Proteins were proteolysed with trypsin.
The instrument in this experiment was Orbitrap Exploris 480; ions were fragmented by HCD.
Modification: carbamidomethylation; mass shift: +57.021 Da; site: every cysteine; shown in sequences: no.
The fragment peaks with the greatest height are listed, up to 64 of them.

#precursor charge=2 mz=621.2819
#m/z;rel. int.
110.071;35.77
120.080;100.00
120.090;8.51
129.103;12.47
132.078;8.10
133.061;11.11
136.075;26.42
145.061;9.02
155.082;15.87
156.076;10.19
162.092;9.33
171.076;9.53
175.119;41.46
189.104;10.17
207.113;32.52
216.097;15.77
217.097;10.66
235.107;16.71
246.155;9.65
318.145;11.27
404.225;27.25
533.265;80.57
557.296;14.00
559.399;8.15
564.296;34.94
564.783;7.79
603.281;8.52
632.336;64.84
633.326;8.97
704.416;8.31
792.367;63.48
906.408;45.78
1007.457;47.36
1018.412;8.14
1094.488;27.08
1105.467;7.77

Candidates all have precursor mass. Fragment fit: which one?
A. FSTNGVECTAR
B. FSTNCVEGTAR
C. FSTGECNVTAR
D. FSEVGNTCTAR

Option B. b and y ions that find a matching peak: 7 for A, 10 for B, 6 for C and 5 for D.

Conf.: 0.99
Ion assignments: imm(F) = 120.080, y1+ = 175.119, a2+ = 207.113, internal TN = 216.097, b2-H2O+ = 217.097, b2+ = 235.107, y2+ = 246.155, b3-H2O+ = 318.145, y4+ = 404.225, y5+ = 533.265, y6+ = 632.336, y7+ = 792.367, y8+ = 906.408, y9+ = 1007.457, y10+ = 1094.488